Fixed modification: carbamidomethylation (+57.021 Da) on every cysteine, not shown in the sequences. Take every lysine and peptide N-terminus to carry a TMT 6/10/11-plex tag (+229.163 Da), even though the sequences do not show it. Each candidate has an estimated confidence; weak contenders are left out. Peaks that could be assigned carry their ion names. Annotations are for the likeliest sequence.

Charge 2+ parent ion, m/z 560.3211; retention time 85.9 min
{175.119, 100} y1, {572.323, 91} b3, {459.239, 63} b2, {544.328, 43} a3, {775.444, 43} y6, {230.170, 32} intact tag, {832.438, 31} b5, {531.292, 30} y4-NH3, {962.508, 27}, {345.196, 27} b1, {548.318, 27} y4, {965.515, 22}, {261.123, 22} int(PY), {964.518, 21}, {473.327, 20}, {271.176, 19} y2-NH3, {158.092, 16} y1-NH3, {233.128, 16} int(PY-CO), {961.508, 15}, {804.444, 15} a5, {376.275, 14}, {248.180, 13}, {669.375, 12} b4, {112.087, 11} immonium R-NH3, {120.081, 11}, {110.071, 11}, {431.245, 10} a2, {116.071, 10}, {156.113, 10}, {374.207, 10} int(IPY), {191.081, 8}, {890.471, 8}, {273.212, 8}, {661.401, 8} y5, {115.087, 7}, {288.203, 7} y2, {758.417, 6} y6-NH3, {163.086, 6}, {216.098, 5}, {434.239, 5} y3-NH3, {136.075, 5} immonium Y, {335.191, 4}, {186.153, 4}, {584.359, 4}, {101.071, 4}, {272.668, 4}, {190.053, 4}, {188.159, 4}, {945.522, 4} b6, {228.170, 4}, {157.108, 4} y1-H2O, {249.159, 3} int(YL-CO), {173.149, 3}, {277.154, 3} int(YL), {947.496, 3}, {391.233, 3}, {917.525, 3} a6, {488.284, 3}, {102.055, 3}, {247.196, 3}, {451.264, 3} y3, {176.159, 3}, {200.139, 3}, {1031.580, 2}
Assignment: DNIPYLR (confident)
Modified residues: only the fixed ones
Molecular formula: C48[13C]4H83N12[15N]O14
Calculated mass: 1118.6287 Da
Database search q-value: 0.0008
Protein's organism: Mus musculus
Neutral mass: 1118.628 Da
Residues whose order the peaks leave open: none

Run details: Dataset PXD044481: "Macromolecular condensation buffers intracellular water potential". Source organism: Mus musculus. Sample conditions: material: primary lung fibroblasts; tmt channels: control, hypoosmotic, hyperosmotic, low temperature, high temperature (duplicates) mixed in one run. Cleaved with trypsin. Instrument: Q Exactive; fragmentation: HCD.